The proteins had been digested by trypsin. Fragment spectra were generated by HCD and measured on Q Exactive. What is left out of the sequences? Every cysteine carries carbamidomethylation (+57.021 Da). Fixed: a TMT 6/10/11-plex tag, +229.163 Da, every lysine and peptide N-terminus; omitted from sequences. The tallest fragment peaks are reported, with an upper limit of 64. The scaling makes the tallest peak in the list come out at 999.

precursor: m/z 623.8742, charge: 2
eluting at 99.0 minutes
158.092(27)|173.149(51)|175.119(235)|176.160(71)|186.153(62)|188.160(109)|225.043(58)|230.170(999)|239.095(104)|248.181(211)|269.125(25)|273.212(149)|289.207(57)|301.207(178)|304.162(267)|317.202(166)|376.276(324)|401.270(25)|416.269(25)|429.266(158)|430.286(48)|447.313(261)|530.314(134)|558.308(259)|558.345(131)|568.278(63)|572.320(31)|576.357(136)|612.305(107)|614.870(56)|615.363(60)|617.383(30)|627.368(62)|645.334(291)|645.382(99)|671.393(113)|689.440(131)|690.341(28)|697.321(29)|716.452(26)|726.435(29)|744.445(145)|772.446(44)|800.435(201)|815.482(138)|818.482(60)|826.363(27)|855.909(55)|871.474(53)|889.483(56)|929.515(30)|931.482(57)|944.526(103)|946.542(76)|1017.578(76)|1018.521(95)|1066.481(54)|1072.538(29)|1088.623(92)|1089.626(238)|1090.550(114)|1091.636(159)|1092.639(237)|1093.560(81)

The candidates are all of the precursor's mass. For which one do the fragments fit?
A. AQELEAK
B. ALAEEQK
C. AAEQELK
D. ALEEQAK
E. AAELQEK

A, AQELEAK. Matches (b and y ions) = 12 for A, 4 for B, 4 for C, 6 for D and 4 for E.

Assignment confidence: 99%
Explained peaks:
cleaved tag	230.170
a1	273.212
b1	301.207
y1	376.276
a2	401.270
b2	429.266
y2-NH3	430.286
y2	447.313
a3	530.314
b3	558.308
y3-H2O	558.345
y3	576.357
prec-H2O 2+	614.870
prec-NH3 2+	615.363
b4	671.393
y4	689.440
a5	772.446
b5	800.435
y5	818.482
b6	871.474
y6-NH3	929.515
y6	946.542
Probable second peptide in the scan: SLQSVAEER, charge 2, m/z 624.34; its peaks: y1 175.119, y2 304.162, b4 645.382, y6 690.341, b5 744.445, b6 815.482, y8 931.482, b7 944.526